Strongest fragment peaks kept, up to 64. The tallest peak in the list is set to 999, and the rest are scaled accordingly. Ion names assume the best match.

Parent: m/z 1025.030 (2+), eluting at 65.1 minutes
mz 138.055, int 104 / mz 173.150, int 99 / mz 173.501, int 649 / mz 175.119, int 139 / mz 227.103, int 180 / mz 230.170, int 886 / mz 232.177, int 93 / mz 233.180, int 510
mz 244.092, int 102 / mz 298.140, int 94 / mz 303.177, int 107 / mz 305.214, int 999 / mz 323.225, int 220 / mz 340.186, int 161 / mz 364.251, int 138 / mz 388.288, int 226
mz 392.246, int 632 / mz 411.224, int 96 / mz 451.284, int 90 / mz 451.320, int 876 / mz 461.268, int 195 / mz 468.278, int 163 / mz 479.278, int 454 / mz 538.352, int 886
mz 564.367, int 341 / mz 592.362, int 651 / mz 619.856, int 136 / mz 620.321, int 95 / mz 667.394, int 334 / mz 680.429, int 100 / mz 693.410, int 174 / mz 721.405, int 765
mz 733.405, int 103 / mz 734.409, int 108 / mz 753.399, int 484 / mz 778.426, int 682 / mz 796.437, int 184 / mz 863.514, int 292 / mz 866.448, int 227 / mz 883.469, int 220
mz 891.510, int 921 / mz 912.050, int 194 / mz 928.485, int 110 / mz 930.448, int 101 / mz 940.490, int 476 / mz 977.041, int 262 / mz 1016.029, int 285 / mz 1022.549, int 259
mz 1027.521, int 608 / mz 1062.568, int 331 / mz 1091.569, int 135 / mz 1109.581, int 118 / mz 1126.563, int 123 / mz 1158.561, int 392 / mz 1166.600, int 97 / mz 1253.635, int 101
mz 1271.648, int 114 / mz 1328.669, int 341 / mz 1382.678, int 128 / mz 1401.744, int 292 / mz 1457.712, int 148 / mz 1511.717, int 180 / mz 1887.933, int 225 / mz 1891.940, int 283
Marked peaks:
y1 +K[+304.2071]	451.320
y2 +S	538.352
y3 +E	667.394
y4 +E	796.437
y5 +S	883.469
y6 +G	940.490
y7 +S	1027.521
y8 +M	1158.561
y9 +L	1271.648
y10 +G	1328.669
y11 +E	1457.712
b1 +[+304.2071]-S	392.246
b2 +S	479.278
b3 +L	592.362
b4 +E	721.405
b5 +G	778.426
b6 +L	891.510
b7 +M	1022.549
b8 +S	1109.581
b9 +G	1166.600
b10 +S	1253.635
b11 +E	1382.678
b12 +E	1511.717
y5-NH3	866.448
b2-H2O	461.268
b8-H2O	1091.569
a1	364.251
a2	451.284
a3	564.367
a4	693.410
a6	863.514
precursor-H2O++	1016.029
tag ion	305.214
Leading candidate: [+304.2071]-SSLEGLMSGSEESK[+304.2071]
Match probability: 0.90
Other possibilities: none
Calculated mass: 2048.0593 Da | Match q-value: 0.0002 | Observed mass: 2048.045 Da

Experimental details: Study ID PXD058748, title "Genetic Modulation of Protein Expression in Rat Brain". The biological material was derived from Rattus norvegicus. The sample: material: whole brain. Digestion protease: trypsin. Mass spectrometer Orbitrap Fusion, fragmentation HCD.